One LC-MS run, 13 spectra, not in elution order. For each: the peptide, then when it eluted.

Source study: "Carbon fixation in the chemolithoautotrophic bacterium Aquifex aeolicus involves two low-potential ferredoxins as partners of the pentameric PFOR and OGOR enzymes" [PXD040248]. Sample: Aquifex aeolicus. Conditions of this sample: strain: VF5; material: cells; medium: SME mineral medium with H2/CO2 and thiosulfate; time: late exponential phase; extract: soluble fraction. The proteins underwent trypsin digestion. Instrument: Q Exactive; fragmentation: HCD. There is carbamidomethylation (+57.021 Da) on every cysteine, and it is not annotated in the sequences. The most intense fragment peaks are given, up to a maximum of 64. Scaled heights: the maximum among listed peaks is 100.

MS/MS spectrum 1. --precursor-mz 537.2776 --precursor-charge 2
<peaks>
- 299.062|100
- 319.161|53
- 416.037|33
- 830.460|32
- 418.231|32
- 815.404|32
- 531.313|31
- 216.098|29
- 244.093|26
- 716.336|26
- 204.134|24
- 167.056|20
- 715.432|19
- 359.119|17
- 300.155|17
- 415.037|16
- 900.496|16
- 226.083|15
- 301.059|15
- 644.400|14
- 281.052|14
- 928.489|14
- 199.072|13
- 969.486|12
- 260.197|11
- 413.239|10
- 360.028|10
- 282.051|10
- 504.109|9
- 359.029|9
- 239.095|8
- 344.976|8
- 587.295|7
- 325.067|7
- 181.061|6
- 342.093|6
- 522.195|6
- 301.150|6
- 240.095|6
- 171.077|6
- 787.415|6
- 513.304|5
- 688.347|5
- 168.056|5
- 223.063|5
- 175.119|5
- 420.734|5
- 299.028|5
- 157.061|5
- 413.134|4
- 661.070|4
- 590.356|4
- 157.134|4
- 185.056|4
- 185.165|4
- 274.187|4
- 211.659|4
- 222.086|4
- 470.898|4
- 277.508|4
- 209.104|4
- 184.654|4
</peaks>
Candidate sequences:
  NEDALLVDGK, very high, 99%
Fragment annotation:
204.134 → y2
216.098 → a2
226.083 → b2-18
244.093 → b2
300.155 → DAL internal
301.150 → y3-18
319.161 → y3
342.093 → b3-17
359.119 → b3
413.134 → b4-17
413.239 → DALL internal
418.231 → y4
513.304 → y5-18
531.313 → y5
644.400 → y6
715.432 → y7
830.460 → y8
Probably co-isolated: RGFPEEVIK (2+, m/z 537.80): y2 260.197, b5 587.295, b6 716.336, b7 815.404, b8 928.489
Retention time: 57.0 min

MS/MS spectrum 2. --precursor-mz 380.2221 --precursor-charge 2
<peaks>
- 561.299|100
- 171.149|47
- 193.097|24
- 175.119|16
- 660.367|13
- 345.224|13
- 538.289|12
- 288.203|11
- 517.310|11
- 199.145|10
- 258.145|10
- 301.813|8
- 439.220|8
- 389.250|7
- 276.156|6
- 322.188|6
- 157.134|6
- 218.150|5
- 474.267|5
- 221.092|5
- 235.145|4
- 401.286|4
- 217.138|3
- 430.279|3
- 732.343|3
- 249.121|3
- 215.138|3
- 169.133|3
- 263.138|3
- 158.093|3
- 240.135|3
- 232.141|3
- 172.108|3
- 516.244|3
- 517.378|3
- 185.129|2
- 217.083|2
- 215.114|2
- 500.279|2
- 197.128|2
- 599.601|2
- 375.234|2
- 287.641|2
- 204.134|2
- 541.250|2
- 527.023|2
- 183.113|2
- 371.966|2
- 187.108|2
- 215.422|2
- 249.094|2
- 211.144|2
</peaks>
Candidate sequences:
  VVSEIGR, very high, 99%
Fragment annotation:
158.093 → y1-17
171.149 → a2
175.119 → y1
187.108 → VS internal
199.145 → b2
215.114 → y2-17
217.083 → SE internal
232.141 → y2
345.224 → y3
474.267 → y4
561.299 → y5
660.367 → y6
Retention time: 21.6 min

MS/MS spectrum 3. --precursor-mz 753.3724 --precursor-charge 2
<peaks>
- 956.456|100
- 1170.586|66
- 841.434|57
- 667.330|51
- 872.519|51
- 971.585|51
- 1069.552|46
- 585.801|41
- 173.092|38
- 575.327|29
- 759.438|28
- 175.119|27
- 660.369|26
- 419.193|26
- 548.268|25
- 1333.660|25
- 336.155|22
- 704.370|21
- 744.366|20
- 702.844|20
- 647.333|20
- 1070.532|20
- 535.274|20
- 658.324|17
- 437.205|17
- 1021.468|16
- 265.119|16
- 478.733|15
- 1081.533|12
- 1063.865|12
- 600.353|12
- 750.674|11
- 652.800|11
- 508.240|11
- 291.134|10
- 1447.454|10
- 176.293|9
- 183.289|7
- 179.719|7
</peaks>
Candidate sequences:
  TAYTIDHEWTIR, very high, 99%
Fragment annotation:
173.092 → b2
175.119 → y1
265.119 → YT internal
336.155 → b3
419.193 → b4-18
437.205 → b4
478.733 → y7^2+
535.274 → y8^2+
575.327 → y4
585.801 → y9^2+
658.324 → y10-18^2+
667.330 → y10^2+
702.844 → y11^2+
704.370 → y5
744.366 → precursor-18^2+
841.434 → y6
956.456 → y7
1069.552 → y8
1170.586 → y9
1333.660 → y10
Probably co-isolated: YGSEVVLVEIKDR (2+, m/z 753.91): y5 660.369, y6 759.438, y7 872.519, y8 971.585
Retention time: 89.3 min

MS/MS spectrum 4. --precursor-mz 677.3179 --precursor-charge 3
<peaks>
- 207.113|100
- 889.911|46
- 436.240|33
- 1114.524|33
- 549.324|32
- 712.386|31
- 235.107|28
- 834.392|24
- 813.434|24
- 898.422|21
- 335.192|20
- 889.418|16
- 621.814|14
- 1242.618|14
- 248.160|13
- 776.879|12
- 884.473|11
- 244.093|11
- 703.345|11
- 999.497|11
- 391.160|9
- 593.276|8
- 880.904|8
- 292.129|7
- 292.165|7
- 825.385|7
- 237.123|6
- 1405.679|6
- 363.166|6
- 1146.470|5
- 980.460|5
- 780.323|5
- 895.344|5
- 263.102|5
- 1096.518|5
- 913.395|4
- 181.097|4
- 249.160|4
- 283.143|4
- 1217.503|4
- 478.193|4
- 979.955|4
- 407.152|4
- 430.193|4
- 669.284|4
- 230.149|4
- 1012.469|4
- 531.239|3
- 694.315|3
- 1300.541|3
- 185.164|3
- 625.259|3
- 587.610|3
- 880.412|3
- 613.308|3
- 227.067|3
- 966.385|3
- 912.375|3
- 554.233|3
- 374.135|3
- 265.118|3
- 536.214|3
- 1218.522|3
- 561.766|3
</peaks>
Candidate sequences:
  AYQDFYKDDATYLTSTK, very high, 99%
Fragment annotation:
207.113 → a2
230.149 → y2-18
235.107 → b2
237.123 → TY-28 internal
244.093 → QD internal
248.160 → y2
263.102 → DF internal
265.118 → TY internal
292.129 → YQ internal
292.165 → YK internal
335.192 → y3
363.166 → b3
391.160 → QDF internal
430.193 → KDDA internal
436.240 → y4
478.193 → b4
549.324 → y5
621.814 → y11^2+
625.259 → b5
703.345 → y12^2+
712.386 → y6
776.879 → y13^2+
813.434 → y7
825.385 → y14-18^2+
834.392 → y14^2+
884.473 → y8
889.418 → y15-18^2+
889.911 → y15-17^2+
898.422 → y15^2+
979.955 → y16^2+
980.460 → y16^2+ isotope
999.497 → y9
1096.518 → y10-18
1114.524 → y10
1146.470 → b9
1217.503 → b10
1242.618 → y11
1300.541 → b11-18
1405.679 → y12
Retention time: 103.9 min

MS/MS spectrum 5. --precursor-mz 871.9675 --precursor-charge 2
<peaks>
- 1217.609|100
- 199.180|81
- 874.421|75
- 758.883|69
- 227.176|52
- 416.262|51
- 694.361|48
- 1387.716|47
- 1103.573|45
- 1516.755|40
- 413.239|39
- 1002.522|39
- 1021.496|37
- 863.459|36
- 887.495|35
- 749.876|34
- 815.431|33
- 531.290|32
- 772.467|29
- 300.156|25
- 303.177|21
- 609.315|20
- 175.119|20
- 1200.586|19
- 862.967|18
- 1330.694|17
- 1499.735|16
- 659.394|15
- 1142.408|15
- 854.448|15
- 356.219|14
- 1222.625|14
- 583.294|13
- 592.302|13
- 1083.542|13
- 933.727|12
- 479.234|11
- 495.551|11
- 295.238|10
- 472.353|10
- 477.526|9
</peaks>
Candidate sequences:
  ILEGLNTDDLKDLQR, very high, 99%
Fragment annotation:
175.119 → y1
199.180 → a2
227.176 → b2
300.156 → LEG internal
303.177 → y2
356.219 → b3
413.239 → b4
416.262 → y3
531.290 → y4
609.315 → y10^2+
694.361 → y12^2+
749.876 → y13-18^2+
758.883 → y13^2+
772.467 → y6
815.431 → y14^2+
862.967 → precursor-18^2+
863.459 → precursor-17^2+
887.495 → y7
1002.522 → y8
1103.573 → y9
1200.586 → y10-17
1217.609 → y10
1330.694 → y11
1387.716 → y12
1499.735 → y13-17
1516.755 → y13
Retention time: 111.6 min

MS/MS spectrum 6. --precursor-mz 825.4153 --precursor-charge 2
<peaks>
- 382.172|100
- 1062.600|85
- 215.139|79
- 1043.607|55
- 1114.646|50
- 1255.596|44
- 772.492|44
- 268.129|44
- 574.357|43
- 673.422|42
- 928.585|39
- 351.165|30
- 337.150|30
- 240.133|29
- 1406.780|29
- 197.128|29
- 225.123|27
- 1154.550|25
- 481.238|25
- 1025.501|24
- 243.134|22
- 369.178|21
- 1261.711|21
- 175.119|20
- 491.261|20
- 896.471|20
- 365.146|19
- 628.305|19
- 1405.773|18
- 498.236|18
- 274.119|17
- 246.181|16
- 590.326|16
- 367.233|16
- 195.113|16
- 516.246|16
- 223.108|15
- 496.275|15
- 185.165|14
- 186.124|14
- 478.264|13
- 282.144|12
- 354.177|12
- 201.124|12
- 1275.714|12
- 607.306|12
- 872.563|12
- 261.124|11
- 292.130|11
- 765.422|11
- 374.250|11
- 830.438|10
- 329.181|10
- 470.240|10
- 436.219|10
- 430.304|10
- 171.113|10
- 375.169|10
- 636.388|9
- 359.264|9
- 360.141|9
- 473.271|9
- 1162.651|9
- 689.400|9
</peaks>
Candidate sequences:
  (pyro)-QGIITEEMEYVAKR, very high, 98%
Fragment annotation:
175.119 → y1
282.144 → b3
374.250 → y3
478.264 → b5-18
496.275 → b5
607.306 → b6-18
628.305 → y10^2+
636.388 → y5
765.422 → y6
896.471 → y7
1025.501 → y8
1154.550 → y9
1255.596 → y10
Probably co-isolated: EIGSFADGVVVGSALVK (2+, m/z 824.45): b2 243.134, y2 246.181, y3 359.264, y4 430.304, y6 574.357, y7 673.422, y8 772.492, y10 928.585, y11 1043.607, y12 1114.646, y13 1261.711, y15 1405.773
Retention time: 129.1 min

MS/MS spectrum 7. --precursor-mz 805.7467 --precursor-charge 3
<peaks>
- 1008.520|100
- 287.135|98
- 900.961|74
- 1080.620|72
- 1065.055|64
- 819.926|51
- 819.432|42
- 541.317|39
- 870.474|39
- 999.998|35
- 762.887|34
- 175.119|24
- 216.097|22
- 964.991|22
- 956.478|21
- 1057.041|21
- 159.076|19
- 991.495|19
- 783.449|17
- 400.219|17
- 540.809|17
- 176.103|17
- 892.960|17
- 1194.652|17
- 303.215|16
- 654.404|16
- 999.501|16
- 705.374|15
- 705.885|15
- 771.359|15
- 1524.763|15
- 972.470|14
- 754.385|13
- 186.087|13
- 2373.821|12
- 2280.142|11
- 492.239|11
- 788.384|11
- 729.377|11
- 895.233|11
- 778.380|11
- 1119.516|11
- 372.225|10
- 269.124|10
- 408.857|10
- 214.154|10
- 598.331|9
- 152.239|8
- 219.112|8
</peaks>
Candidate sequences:
  TGQLSQYLDNTNPLSELTHKR, very high, 99%
Fragment annotation:
159.076 → b2
175.119 → y1
186.087 → GQ internal
216.097 → SQ internal
269.124 → b3-18
287.135 → b3
303.215 → y2
372.225 → a4
400.219 → b4
540.809 → y9^2+
541.317 → y4
654.404 → y5
705.374 → y12^2+
754.385 → y13-17^2+
762.887 → y13^2+
778.380 → b7
783.449 → y6
819.432 → y14^2+
819.926 → y14^2+ isotope
870.474 → y7
900.961 → y15^2+
956.478 → y16-17^2+
964.991 → y16^2+
999.501 → y17-18^2+
999.998 → y17-17^2+
1008.520 → y17^2+
1065.055 → y18^2+
1080.620 → y9
1194.652 → y10
1524.763 → y13
Retention time: 121.8 min

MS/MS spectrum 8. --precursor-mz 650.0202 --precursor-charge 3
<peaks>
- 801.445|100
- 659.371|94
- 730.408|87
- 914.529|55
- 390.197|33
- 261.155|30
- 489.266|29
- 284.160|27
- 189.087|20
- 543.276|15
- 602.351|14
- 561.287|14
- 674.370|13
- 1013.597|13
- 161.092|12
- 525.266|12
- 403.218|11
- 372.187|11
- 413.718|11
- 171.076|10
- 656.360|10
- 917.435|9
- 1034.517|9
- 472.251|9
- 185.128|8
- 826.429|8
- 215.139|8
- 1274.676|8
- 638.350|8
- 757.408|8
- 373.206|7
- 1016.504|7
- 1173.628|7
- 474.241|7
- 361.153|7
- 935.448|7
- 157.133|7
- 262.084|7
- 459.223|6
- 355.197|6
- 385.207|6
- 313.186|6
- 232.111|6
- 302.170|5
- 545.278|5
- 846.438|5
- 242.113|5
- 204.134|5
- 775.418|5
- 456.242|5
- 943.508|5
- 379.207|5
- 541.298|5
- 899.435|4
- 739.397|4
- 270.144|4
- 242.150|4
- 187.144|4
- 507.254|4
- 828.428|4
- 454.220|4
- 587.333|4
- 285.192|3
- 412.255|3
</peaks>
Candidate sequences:
  STLTSAITCVLAAGLVEGGK, very high, 99%
Fragment annotation:
157.133 → AI-28 internal
161.092 → a2
171.076 → b2-18
185.128 → AI internal
187.144 → TL-28 internal
189.087 → b2
204.134 → y2
215.139 → TL internal
242.150 → AGL internal
261.155 → y3
262.084 → TC internal
284.160 → b3-18
302.170 → b3
313.186 → LAAG internal
361.153 → TCV internal
372.187 → y4-18
373.206 → LTSA internal
385.207 → b4-18
390.197 → y4
403.218 → b4
489.266 → y5
543.276 → b6-18
561.287 → b6
602.351 → y6
656.360 → b7-18
659.371 → y7
674.370 → b7
730.408 → y8
757.408 → b8-18
775.418 → b8
801.445 → y9
914.529 → y10
917.435 → b9-18
935.448 → b9
1013.597 → y11
1016.504 → b10-18
1034.517 → b10
1173.628 → y12
1274.676 → y13
Retention time: 141.4 min

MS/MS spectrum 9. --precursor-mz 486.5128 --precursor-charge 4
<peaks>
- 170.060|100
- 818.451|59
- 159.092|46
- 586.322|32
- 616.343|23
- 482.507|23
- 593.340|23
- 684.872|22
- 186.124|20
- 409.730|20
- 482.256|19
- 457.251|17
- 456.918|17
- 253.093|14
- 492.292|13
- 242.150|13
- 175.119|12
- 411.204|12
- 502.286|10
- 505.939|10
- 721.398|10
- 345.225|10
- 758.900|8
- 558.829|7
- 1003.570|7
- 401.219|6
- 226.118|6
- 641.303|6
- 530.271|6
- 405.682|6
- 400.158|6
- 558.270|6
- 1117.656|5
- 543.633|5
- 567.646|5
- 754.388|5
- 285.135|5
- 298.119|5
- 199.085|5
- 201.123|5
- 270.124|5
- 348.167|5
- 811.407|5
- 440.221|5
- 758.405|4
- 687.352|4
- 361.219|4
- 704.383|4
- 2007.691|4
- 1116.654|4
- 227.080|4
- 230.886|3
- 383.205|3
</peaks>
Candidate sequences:
  WGALFHDIGKPQTFAVR, very high, 99%
Fragment annotation:
159.092 → immonium W
175.119 → y1
186.124 → GK internal
226.118 → PQ internal
242.150 → GAL internal
253.093 → HD internal
285.135 → FH internal
345.225 → y3
400.158 → FHD internal
401.219 → y7-17^2+
409.730 → y7^2+
456.918 → y12^3+
457.251 → y12^3+ isotope
482.256 → precursor-17^4+
482.507 → precursor-17^4+ isotope
492.292 → y4
502.286 → y9^2+
505.939 → y13^3+
543.633 → y14^3+
558.829 → y10^2+
586.322 → y16^3+
593.340 → y5
616.343 → y11^2+
684.872 → y12^2+
721.398 → y6
758.405 → y13^2+
758.900 → y13^2+ isotope
818.451 → y7
1003.570 → y9
1116.654 → y10
Retention time: 118.4 min

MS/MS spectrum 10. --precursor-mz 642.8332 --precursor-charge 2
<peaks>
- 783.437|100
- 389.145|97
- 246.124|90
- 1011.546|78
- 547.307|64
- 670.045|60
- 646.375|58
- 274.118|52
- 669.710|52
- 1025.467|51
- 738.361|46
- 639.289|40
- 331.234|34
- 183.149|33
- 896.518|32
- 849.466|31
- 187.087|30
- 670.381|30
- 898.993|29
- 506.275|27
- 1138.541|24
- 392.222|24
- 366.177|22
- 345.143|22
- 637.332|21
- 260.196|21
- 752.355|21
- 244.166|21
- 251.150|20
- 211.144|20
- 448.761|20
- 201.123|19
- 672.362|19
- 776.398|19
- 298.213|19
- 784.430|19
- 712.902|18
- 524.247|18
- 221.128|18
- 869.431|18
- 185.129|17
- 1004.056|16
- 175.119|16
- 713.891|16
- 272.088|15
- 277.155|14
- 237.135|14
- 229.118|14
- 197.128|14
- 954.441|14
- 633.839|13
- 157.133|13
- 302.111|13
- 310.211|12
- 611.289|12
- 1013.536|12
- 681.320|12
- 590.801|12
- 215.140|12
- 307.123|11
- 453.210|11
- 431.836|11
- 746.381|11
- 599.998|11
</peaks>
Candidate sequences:
  SWDLHVTDALK, very high, 99%
Fragment annotation:
157.133 → AL-28 internal
185.129 → AL internal
201.123 → VT internal
229.118 → DL internal
237.135 → HV internal
246.124 → a2
251.150 → LH internal
260.196 → y2
274.118 → b2
302.111 → WD internal
331.234 → y3
366.177 → DLH internal
389.145 → b3
392.222 → y7^2+
448.761 → y8^2+
453.210 → HVTD internal
506.275 → y9^2+
547.307 → y5
590.801 → y10-17^2+
611.289 → a5
639.289 → b5
646.375 → y6
738.361 → b6
783.437 → y7
896.518 → y8
954.441 → b8
1011.546 → y9
1025.467 → b9
1138.541 → b10
Retention time: 103.2 min

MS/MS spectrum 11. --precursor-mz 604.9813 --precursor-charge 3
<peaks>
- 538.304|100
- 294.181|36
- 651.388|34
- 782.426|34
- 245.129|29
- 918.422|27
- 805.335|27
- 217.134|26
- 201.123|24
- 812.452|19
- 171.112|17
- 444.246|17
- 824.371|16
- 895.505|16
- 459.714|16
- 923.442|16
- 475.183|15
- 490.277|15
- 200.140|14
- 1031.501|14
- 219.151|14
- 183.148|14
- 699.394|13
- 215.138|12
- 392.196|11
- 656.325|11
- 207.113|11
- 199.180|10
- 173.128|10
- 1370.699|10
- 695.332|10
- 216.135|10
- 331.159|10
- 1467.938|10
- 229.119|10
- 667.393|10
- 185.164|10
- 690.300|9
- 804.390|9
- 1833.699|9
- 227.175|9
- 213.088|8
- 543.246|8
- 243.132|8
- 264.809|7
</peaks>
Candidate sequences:
  ISKDPDFDLMLPFFK, very high, 99%
Fragment annotation:
173.128 → a2
201.123 → b2
213.088 → DP internal
216.135 → SK internal
217.134 → PF-28 internal
229.119 → DL internal
245.129 → PF internal
294.181 → y2
331.159 → SKD internal
392.196 → PFF internal
444.246 → b4
459.714 → b8^2+
475.183 → DPDF internal
538.304 → y4
651.388 → y5
656.325 → b6
782.426 → y6
895.505 → y7
918.422 → b8
1031.501 → b9
Retention time: 137.0 min

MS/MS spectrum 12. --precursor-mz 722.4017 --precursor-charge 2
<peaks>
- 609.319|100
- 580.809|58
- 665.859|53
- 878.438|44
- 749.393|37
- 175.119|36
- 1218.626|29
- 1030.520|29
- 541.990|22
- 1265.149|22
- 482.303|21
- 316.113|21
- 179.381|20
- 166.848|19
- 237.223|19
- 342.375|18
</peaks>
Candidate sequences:
  ILGPGKEPDFSKR, very high, 99%
Fragment annotation:
175.119 → y1
580.809 → y10^2+
609.319 → y11^2+
665.859 → y12^2+
749.393 → y6
878.438 → y7
Retention time: 52.2 min

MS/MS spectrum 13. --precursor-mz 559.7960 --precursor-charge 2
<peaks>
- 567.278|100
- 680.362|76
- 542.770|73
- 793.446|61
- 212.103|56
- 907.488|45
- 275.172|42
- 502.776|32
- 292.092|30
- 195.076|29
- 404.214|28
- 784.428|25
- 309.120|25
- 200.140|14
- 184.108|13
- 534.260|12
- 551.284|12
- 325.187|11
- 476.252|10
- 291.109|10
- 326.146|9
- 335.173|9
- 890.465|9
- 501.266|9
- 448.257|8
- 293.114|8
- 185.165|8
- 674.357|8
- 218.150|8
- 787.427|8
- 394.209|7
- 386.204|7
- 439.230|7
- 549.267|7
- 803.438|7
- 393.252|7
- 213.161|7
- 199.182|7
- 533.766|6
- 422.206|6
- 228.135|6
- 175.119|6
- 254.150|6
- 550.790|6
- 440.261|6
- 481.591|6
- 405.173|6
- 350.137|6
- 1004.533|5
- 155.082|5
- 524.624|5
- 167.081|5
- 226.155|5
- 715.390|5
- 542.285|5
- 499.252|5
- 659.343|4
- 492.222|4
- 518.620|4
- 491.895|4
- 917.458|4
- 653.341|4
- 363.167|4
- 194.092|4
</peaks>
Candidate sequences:
  NPNLIYEGAK, very high, 99%
Fragment annotation:
184.108 → a2
194.092 → b2-18
195.076 → b2-17
200.140 → y2-18
212.103 → b2
218.150 → y2
228.135 → NL internal
275.172 → y3
293.114 → YE internal
309.120 → b3-17
325.187 → PNL internal
326.146 → b3
350.137 → YEG internal
386.204 → y4-18
404.214 → y4
422.206 → b4-17
439.230 → b4
502.776 → y9^2+
549.267 → y5-18
550.790 → precursor-18^2+
551.284 → precursor-17^2+
567.278 → y5
680.362 → y6
793.446 → y7
890.465 → y8-17
907.488 → y8
1004.533 → y9
Retention time: 58.5 min